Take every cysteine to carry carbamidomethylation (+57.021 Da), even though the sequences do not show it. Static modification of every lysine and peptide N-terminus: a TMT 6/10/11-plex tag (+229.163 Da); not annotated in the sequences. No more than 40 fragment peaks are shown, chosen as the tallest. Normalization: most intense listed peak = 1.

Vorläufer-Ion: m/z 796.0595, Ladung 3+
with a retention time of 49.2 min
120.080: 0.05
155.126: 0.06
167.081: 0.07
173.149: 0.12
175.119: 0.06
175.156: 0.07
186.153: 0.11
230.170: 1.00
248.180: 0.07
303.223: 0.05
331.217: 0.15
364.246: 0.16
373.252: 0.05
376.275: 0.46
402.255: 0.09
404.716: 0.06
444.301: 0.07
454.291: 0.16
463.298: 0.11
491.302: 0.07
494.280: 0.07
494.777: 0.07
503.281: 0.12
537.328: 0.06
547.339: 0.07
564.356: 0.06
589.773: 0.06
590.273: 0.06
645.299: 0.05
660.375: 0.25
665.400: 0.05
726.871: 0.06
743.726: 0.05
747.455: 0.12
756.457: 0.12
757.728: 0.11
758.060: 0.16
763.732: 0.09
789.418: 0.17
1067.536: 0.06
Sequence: TLTDEVNS[Phospho]PDSDRRDK (confidence 70%) or TLTDEVNSPDS[Phospho]DRRDK (confidence 25%)
These differ only in where the modification sits.
Assigned peaks, taking the likeliest candidate:
- y1 +K, 376.275
- y2 +D, 491.302
- y4++ +RR, 402.255
- y6++ +SD, 503.281
- b1 +T, 331.217
- b2 +L, 444.301
- b4 +TD, 660.375
- b5 +E, 789.418
- y6-H2O++, 494.280
- y6-NH3++, 494.777
- a1, 303.223
- tag ion, 230.170

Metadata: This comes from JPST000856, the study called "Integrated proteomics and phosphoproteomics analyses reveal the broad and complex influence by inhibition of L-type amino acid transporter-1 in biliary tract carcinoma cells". The sample comes from Homo sapiens. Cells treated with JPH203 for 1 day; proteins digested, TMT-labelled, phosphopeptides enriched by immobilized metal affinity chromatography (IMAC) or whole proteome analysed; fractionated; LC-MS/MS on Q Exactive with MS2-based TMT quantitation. Experimental condition: strain: HuCCT1; material: biliary tract cancer cells; extract: IMAC phosphopeptide enrichment. Proteins were subjected to digestion with trypsin. Note that the instrument was Q Exactive.